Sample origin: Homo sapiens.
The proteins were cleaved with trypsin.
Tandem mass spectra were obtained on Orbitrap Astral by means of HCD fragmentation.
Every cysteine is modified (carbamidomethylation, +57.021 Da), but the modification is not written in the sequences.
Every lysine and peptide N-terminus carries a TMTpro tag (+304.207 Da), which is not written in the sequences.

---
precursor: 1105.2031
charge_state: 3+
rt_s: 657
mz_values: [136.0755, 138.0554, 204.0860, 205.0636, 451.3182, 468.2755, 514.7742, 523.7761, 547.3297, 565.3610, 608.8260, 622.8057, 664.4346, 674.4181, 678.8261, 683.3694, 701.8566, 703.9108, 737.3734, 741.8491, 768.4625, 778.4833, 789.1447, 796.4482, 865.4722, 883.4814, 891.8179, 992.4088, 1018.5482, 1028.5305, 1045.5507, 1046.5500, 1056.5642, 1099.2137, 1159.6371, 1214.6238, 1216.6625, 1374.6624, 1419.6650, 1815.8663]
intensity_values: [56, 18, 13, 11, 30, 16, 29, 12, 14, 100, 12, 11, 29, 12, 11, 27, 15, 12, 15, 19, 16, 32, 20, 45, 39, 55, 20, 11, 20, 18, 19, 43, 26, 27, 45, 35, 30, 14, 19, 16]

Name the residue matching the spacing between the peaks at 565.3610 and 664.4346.
Here the gap is 99.0736, a match for valine (V) with its residue mass of 99.0684.

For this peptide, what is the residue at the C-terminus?
Lysine, K.

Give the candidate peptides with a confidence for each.
YTNLSYIGEGAYGM[+15.9949]VCSAYDNVNK - almost certain

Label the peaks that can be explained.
[(451.3182, "y(1)"), (565.3610, "y(2)"), (664.4346, "y(3)"), (778.4833, "y(4)"), (1056.5642, "y(6)"), (1214.6238, "y(8)"), (1374.6624, "y(9)"), (737.3734, "y(10)^2+"), (468.2755, "b(1)"), (683.3694, "b(3)"), (796.4482, "b(4)"), (883.4814, "b(5)"), (1046.5500, "b(6)"), (1159.6371, "b(7)"), (1216.6625, "b(8)"), (678.8261, "y(9)-H2O^2+"), (865.4722, "b(5)-H2O"), (1028.5305, "b(6)-H2O"), (768.4625, "a(4)"), (1018.5482, "a(6)"), (1099.2137, "precursor-H2O^3+"), (205.0636, "internal GM[+15.9949]"), (136.0755, "imm. Y")]